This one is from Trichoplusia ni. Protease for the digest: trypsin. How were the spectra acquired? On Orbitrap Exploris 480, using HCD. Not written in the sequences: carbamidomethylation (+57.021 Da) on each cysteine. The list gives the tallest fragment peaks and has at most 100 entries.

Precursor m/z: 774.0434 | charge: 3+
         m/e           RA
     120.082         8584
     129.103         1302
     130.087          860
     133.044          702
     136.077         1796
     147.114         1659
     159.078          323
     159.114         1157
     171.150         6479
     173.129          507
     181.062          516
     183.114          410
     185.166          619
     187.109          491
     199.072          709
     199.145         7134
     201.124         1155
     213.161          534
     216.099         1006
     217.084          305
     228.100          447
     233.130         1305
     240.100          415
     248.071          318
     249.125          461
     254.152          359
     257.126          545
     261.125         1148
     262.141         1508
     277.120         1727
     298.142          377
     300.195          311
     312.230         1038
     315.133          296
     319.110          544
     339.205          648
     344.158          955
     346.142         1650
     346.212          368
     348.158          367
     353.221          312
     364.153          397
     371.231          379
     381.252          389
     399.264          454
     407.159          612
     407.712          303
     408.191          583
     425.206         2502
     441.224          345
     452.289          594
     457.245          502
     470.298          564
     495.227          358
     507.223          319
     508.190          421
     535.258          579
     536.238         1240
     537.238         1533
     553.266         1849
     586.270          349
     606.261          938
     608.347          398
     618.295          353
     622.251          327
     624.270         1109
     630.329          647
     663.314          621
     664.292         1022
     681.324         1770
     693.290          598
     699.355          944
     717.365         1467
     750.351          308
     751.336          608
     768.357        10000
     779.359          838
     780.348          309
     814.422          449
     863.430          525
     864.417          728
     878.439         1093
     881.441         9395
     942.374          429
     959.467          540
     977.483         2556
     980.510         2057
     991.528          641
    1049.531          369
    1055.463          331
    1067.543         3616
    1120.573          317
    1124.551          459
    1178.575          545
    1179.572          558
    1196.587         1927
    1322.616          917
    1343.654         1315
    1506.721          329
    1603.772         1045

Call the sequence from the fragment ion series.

Precursor m/z = 774.0434, charge = 3+, neutral mass = 2319.108 Da.

The y series goes from the C-terminus, and its starting value is water plus a proton (19.018):
y1 147.114: +128.096 = K
y2 262.141: +115.027 = D
y3 425.206: +163.065 = Y
y4 553.266: +128.060 = Q
y5 681.324: +128.058 = Q
y6 768.357: +87.033 = S
y7 881.441: +113.084 = L/I
y8 980.510: +99.069 = V
y9 1067.543: +87.033 = S
y10 1196.587: +129.044 = E
y11 1343.654: +147.067 = F
y12 1506.721: +163.067 = Y
y13 1603.772: +97.051 = P
From the final y ion to the whole peptide (MH+): 716.34 = an open gap

b ladder from the N-terminus, baseline proton = 1.007:
b2 199.145: +198.138 = a mass that would fit V + V
b3 312.230: +113.085 = L/I
b4 399.264: +87.034 = S
b5 470.298: +71.034 = A
b6 630.329: +160.031 = C(+57.02)
b7 717.365: +87.036 = S
b8 814.422: +97.057 = P
b9 977.483: +163.061 = Y
b10 1124.551: +147.068 = F

That gives <gap 198.138>LSACSPYFESVLSQQYDK; these steps do not settle the rest. I and L are not distinguished.

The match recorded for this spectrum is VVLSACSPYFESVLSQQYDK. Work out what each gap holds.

198.138: VV, 198.137 by calculation
Whole peptide: calculated 2319.109 Da, measured 2319.108.

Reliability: confident
Assignments:
imm F	120.082
y1-H2O	129.103
y1-NH3	130.087
imm C(cam)	133.044
imm Y	136.077
y1	147.114
int(SA)	159.078
int(SV-CO)	159.114
a2	171.150
int(LS-CO)	173.129
int(LS-H2O)	183.114
int(VL-CO)	185.166
int(SV)	187.109
int(ES-H2O)	199.072
b2	199.145
int(LS)	201.124
int(VL)	213.161
int(SQ)	216.099
int(ES)	217.084
int(PY-CO)	233.130
int(CS)	248.071
int(FE-CO)	249.125
int(QQ)	257.126
int(PY)	261.125
y2	262.141
int(FE)	277.120
int(VLS)	300.195
b3	312.230
int(SAC)	319.110
int(SQQ)	344.158
int(FES-H2O)	346.142
int(SPY)	348.158
int(FES)	364.153
int(VLSA)	371.231
b4-H2O	381.252
b4	399.264
int(QYD)	407.159
int(PYF)	408.191
y3	425.206
y7++	441.224
b5-H2O	452.289
int(LSQQ)	457.245
b5	470.298
int(SPYF)	495.227
int(SQQY)	507.223
int(CSPY)	508.190
y4-H2O	535.258
y4-NH3	536.238
int(PYFE)	537.238
y4	553.266
int(PYFES)	624.270
b6	630.329
y5-H2O	663.314
y5-NH3	664.292
y5	681.324
b7-H2O	699.355
b7	717.365
y6-H2O	750.351
y6-NH3	751.336
y6	768.357
b8	814.422
y7-H2O	863.430
y7-NH3	864.417
y7	881.441
b9-H2O	959.467
b9	977.483
y8	980.510
y9-H2O	1049.531
y9	1067.543
b10	1124.551
y10-H2O	1178.575
y10-H2O iso1	1179.572
y10	1196.587
b12-H2O	1322.616
y11	1343.654
y12	1506.721
y13	1603.772